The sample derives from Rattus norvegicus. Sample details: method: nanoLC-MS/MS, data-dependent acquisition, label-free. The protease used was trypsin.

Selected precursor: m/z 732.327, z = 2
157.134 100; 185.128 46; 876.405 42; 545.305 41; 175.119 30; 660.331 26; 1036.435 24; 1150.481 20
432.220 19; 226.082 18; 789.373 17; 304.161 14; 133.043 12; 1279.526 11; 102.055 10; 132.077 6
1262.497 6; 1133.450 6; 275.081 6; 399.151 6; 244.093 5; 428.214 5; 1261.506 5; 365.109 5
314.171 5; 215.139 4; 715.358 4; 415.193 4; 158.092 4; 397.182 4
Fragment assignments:
ion	m/z
imm. E	102.055
imm. C(cam)	133.043
a2	157.134
y1-NH3	158.092
y1	175.119
b2	185.128
internal EN-H2O	226.082
internal EN	244.093
internal NC(cam)	275.081
y2	304.161
b3	314.171
y3-NH3	415.193
b4	428.214
y3	432.220
y4	545.305
y5	660.331
y6	789.373
y7	876.405
y8	1036.435
y9-NH3	1133.450
y9	1150.481
y10-H2O	1261.506
y10-NH3	1262.497
y10	1279.526
Likeliest peptide: ALENC(cam)SEDLQER (secure, 99%)
PTMs: carbamidomethylation on C5
Molecular formula: C57H94N18O25S
Calculated mass: 1462.6358 Da
Matched intensity: 94%
Backbone bonds with an ion: 10 of 11
Source protein: Carbonyl reductase [NADPH] 3 (Cbr3, B2GV72)
Residues: 146-157
Protein's organism: Rattus norvegicus
Residues whose order the peaks leave open: A1-L2